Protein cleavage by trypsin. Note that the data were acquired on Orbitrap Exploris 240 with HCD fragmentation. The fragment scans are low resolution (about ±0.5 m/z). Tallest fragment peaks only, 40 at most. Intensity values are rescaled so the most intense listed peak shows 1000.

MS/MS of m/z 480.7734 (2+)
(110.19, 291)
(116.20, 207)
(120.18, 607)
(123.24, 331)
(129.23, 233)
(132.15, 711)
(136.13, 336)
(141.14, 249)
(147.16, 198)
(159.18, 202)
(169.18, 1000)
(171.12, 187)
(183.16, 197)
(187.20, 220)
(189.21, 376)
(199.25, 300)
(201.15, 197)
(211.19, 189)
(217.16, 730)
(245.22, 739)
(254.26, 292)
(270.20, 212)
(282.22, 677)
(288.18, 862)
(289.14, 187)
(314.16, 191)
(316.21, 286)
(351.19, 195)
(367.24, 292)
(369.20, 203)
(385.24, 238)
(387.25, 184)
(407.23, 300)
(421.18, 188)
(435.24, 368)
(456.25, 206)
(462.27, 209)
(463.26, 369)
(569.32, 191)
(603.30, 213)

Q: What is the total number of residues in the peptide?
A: The peptide is 9 residues long.

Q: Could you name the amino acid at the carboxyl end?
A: Leucine or isoleucine, written L/I.

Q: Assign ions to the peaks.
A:
immonium F 120.18
y1 132.15
a2 189.21
b2 217.16
y2 245.22
b3-H2O 270.20
b3 288.18
a4 407.23
b4 435.24
b6 603.30

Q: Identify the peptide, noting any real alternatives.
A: SEAFPAILL (confidence 0.99)